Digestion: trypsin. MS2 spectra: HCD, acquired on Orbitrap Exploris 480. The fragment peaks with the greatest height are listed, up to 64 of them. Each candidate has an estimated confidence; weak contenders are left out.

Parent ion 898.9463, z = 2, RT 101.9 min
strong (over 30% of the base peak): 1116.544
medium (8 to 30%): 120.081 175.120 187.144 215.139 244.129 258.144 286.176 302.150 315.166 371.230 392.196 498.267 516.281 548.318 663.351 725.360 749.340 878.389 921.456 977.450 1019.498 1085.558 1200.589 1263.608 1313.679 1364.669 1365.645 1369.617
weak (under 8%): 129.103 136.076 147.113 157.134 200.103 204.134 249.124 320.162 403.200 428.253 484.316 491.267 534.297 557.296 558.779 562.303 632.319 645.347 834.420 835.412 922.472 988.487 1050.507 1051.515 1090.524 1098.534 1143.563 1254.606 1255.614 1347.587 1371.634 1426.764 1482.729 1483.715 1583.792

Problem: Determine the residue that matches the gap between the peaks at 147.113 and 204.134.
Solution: That is a gap of 57.021, so it matches glycine (G) (residue mass 57.021).

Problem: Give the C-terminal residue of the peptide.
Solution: Lysine, symbol K.

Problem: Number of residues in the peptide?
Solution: 18 residues in total.

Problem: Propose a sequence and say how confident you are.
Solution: TIAFTFPGQGSQAVGMGK
Probability: 0.90

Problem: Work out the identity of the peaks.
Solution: imm. F at 120.08 | y1-H2O at 129.10 | y1 at 147.11 | a2 at 187.14 | internal-QA at 200.10 | y2 at 204.13 | b2 at 215.14 | internal-FT at 249.12 | b3 at 286.18 | internal-FPG at 302.15 | internal-AFT at 320.16 | y4 at 392.20 | internal-TFPG at 403.20 | y5 at 491.27 | b5-H2O at 516.28 | b5 at 534.30 | y12^2 at 558.78 | y6 at 562.30 | y13^2 at 632.32 | b6-H2O at 663.35 | y9 at 834.42 | y11 at 1019.50 | b11-NH3 at 1090.52 | y12-H2O at 1098.53 | y12 at 1116.54 | y13 at 1263.61 | y14 at 1364.67
Apparently also in the isolation window: SVAIILDPANADGSVGAVK (2+, m/z 898.99): b3 at 258.14 | b4 at 371.23 | b5 at 484.32 | y12 at 1085.56 | y13 at 1200.59 | y14 at 1313.68 | y15 at 1426.76